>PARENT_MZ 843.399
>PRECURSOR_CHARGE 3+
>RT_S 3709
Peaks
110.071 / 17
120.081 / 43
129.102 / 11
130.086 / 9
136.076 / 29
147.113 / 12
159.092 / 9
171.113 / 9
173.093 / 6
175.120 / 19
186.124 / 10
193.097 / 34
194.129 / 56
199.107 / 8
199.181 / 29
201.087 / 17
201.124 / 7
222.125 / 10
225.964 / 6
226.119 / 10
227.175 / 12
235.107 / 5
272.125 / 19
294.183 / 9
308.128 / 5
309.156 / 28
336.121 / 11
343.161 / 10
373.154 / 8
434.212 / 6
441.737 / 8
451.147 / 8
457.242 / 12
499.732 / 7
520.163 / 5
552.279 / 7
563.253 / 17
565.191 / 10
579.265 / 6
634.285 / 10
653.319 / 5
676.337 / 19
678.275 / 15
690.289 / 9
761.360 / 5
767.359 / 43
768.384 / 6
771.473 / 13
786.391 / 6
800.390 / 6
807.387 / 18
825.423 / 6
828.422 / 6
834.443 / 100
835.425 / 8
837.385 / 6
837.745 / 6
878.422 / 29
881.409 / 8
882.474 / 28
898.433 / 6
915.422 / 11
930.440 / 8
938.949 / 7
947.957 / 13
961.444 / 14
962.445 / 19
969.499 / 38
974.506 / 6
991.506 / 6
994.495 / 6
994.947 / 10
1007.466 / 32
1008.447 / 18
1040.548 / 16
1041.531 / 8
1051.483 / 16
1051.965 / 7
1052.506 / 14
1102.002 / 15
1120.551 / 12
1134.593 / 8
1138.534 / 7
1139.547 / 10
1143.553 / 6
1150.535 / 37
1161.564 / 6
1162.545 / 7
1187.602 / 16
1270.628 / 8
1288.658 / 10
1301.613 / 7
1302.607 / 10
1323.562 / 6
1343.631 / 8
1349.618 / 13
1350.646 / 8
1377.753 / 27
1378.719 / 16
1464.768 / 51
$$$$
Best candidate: AEAAYGAPQM[+15.9949]SFTFASPTQVYFK
P(correct): 95%
Chemical formula: C117H166N26O35S | Theoretical neutral mass: 2527.1730 Da | Share of listed intensity explained: 26% | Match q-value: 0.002 | Termini: one end was not made by the enzyme | Order not shown by the fragments: A1-E2, Y5-G6, P8-F12, P17-V20
Ions assigned:
120.081  immonium F
969.499  y8
136.076  immonium Y
882.474  y7
272.125  b3
201.087  b2
563.253  b6
1187.602  y10
1040.548  y9
947.957  y16(2+)
457.242  y3
147.113  y1
129.102  y1-H2O
1288.658  y11
226.119  int(GAP)
634.285  b7
343.161  b4
130.086  y1-NH3
294.183  y2
373.154  int(PQM[+15.9949])
441.737  y7(2+)
938.949  y16-H2O(2+)
1323.562  b13-H2O
768.384  y6-NH3
837.385  p-H2O(3+)
173.093  a2

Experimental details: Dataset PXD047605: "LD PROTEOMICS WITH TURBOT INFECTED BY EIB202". Taxon: Scophthalmus maximus. The enzyme used for digestion was trypsin. Fragment spectra were generated by HCD and measured on Q Exactive HF.